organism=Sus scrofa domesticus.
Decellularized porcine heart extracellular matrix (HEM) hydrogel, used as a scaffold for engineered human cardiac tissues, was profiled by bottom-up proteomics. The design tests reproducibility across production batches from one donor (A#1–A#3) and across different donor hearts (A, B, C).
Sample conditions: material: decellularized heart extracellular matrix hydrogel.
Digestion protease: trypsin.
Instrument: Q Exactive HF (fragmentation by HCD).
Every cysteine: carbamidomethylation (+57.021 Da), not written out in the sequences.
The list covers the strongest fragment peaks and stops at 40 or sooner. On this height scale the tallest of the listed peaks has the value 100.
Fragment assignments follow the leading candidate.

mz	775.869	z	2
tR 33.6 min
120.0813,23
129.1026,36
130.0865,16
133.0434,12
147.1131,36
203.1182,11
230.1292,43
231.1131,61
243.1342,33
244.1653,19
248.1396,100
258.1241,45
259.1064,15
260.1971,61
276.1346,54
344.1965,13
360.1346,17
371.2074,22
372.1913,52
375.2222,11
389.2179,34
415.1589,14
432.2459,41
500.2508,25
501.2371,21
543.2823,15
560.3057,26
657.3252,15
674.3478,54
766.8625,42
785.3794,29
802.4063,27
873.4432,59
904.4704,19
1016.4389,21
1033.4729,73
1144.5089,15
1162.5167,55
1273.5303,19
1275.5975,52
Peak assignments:
| m/z | ion |
|---|---|
| 248.1396 | a2 |
| 1033.4729 | y9 |
| 260.1971 | y2 |
| 873.4432 | y8 |
| 1162.5167 | y10 |
| 674.3478 | y6 |
| 276.1346 | b2 |
| 372.1913 | b3-NH3 |
| 1275.5975 | y11 |
| 258.1241 | b2-H2O |
| 766.8625 | parent-H2O 2+ |
| 432.2459 | y4 |
| 147.1131 | y1 |
| 129.1026 | y1-H2O |
| 389.2179 | b3 |
| 243.1342 | int. LE |
| 785.3794 | y7-NH3 |
| 802.4063 | y7 |
| 560.3057 | y5 |
| 500.2508 | b4-H2O |
| 120.0813 | F immonium |
| 371.2074 | b3-H2O |
| 501.2371 | b4-NH3 |
| 1016.4389 | y9-NH3 |
| 1273.5303 | b11-H2O |
| 360.1346 | int. CAQ |
| 130.0865 | y1-NH3 |
| 1144.5089 | y10-H2O |
| 259.1064 | b2-NH3 |
| 657.3252 | y6-NH3 |
| 543.2823 | y5-NH3 |
| 415.1589 | int. NQGD |
| 133.0434 | C(cam) immonium |
| 375.2222 | y3 |
Potential peptides:
1. QFLECAQNQGDLK (0.99)
PTMs: only the fixed ones | Formula: C65H103N19O23S | Intensity explained: 88% | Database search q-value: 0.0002 | Order not fixed by the main ion series: Q1-F2